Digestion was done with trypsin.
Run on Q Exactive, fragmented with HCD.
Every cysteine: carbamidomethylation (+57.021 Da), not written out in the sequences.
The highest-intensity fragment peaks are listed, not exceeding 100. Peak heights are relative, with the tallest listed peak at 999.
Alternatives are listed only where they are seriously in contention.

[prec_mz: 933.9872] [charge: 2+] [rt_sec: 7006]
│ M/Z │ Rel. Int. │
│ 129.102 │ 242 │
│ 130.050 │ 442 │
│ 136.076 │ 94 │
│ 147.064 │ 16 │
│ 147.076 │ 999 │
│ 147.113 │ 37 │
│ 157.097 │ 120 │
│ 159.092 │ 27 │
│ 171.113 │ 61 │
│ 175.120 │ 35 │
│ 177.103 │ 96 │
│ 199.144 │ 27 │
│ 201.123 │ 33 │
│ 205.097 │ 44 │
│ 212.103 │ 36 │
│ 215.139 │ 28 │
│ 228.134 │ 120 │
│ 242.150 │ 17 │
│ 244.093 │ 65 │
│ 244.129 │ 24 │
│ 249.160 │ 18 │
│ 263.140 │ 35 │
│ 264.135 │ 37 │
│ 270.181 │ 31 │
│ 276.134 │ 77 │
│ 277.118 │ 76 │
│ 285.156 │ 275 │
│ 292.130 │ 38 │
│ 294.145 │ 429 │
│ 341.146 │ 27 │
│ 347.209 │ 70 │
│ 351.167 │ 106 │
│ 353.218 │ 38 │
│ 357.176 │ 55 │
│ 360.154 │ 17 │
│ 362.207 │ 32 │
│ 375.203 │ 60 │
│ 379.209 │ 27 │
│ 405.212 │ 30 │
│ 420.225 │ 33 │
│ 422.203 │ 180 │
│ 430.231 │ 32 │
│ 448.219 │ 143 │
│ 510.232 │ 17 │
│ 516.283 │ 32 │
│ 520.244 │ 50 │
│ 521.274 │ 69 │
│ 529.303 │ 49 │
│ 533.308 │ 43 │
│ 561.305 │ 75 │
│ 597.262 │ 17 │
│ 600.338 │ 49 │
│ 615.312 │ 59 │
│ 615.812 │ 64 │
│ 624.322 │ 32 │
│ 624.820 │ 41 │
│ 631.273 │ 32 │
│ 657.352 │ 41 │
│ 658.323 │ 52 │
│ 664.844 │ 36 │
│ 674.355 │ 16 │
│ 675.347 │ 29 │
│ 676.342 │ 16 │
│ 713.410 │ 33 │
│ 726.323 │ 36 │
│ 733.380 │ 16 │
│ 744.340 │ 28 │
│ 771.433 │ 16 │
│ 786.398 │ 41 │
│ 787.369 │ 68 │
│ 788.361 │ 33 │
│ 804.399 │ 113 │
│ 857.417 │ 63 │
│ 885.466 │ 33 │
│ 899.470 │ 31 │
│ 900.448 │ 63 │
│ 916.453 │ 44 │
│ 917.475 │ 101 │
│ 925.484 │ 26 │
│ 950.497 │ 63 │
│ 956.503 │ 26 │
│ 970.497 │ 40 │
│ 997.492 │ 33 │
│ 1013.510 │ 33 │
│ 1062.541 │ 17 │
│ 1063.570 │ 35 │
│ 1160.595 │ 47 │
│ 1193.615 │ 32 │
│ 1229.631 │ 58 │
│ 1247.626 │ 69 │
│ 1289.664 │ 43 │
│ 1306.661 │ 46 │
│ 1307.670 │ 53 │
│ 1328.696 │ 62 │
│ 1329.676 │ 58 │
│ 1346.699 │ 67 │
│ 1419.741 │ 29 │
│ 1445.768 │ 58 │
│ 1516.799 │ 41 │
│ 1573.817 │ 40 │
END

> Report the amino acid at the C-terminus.
Glutamine, Q.

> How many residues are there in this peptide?
Number of residues: 17.

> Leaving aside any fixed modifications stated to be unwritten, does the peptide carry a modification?
No, nothing to report.

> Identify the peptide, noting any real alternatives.
GVQYLNEIKDSVVAGFQ (0.99)

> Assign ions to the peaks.
| m/z | ion |
|---|---|
| 147.076 | y1 |
| 294.145 | y2 |
| 351.167 | y3 |
| 422.203 | y4 |
| 521.274 | y5 |
| 950.497 | y9 |
| 1063.570 | y10 |
| 1306.661 | y12 |
| 1419.741 | y13 |
| 157.097 | b2 |
| 285.156 | b3 |
| 448.219 | b4 |
| 561.305 | b5 |
| 675.347 | b6 |
| 804.399 | b7 |
| 917.475 | b8 |
| 1160.595 | b10 |
| 1247.626 | b11 |
| 624.322 | b11^2 |
| 1346.699 | b12 |
| 1445.768 | b13 |
| 1516.799 | b14 |
| 1573.817 | b15 |
| 130.050 | y1-17 |
| 276.134 | y2-18 |
| 277.118 | y2-17 |
| 658.323 | b6-17 |
| 787.369 | b7-17 |
| 899.470 | b8-18 |
| 900.448 | b8-17 |
| 1229.631 | b11-18 |
| 615.312 | b11-18^2 |
| 615.812 | b11-17^2 |
| 1328.696 | b12-18 |
| 1329.676 | b12-17 |
| 664.844 | b12-18^2 |
| 129.102 | a2 |
| 420.225 | a4 |
| 533.308 | a5 |
| 171.113 | VA internal |
| 177.103 | GF-28 internal |
| 199.144 | VV internal |
| 205.097 | GF internal |
| 228.134 | VQ internal |
| 244.093 | NE internal |
| 244.129 | KD internal |
| 264.135 | QY-28 internal |
| 270.181 | VVA internal |
| 292.130 | QY internal |
| 357.176 | LNE internal |
| 375.203 | VAGF internal |
| 405.212 | QYL internal |
| 430.231 | KDSV internal |
| 520.244 | YLNE internal |
| 136.076 | immonium Y |
| 624.820 | b11^2 iso1 |
| 1307.670 | y12 iso1 |

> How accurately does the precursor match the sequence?
Error +4.0 ppm vs. calculated m/z 933.9834.

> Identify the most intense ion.
The peak at m/z 147.076 belongs to y1, i.e. the last residue (Q), charge 1+.

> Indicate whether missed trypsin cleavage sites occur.
Uncut after K9; total 1.